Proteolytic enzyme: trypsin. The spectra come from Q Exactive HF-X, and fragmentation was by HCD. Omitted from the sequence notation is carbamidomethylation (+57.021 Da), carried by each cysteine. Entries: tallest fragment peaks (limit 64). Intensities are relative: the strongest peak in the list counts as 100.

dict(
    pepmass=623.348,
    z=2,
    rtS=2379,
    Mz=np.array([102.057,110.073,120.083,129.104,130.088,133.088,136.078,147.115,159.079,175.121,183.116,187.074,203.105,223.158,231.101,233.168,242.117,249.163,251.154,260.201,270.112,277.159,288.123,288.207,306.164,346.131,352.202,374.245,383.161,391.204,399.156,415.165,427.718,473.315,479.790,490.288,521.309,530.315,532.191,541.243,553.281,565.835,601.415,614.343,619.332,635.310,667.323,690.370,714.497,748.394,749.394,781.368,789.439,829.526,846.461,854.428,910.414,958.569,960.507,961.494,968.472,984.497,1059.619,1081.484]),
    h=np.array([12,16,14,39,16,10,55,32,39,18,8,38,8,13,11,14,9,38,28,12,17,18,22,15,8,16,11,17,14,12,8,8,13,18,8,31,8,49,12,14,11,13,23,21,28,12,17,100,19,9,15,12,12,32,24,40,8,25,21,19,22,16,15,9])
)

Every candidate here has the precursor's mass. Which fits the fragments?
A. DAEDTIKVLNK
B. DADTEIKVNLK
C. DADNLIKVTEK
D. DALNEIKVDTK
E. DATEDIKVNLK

Candidate E, DATEDIKVNLK.

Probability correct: 99%
Assigned peaks: y1 at 147.115, y2 at 260.201, y3 at 374.245, y4 at 473.315, y5 at 601.415, y6 at 714.497, y7 at 829.526, y8 at 958.569, y8++ at 479.790, y9 at 1059.619, y9++ at 530.315, y10++ at 565.835, b2 at 187.074, b3 at 288.123, y1-H2O at 129.104, y1-NH3 at 130.088, y9-H2O++ at 521.309, b3-H2O at 270.112, b4-H2O at 399.156, a2 at 159.079, precursor-H2O++ at 614.343, int(TE-CO) at 203.105, int(TE) at 231.101, int(TED) at 346.131, immonium E at 102.057
Probably mixed in: HLTSNNNENGVAEAIMR, charge 3, m/z 623.98; its peaks: y1 at 175.121, b2 at 251.154, y2 at 306.164, b3 at 352.202, y4 at 490.288, b5 at 553.281, y5 at 619.332, b6 at 667.323, y6 at 690.370, b7 at 781.368, y7 at 789.439, y8 at 846.461, b8 at 910.414, y9 at 960.507, b10 at 1081.484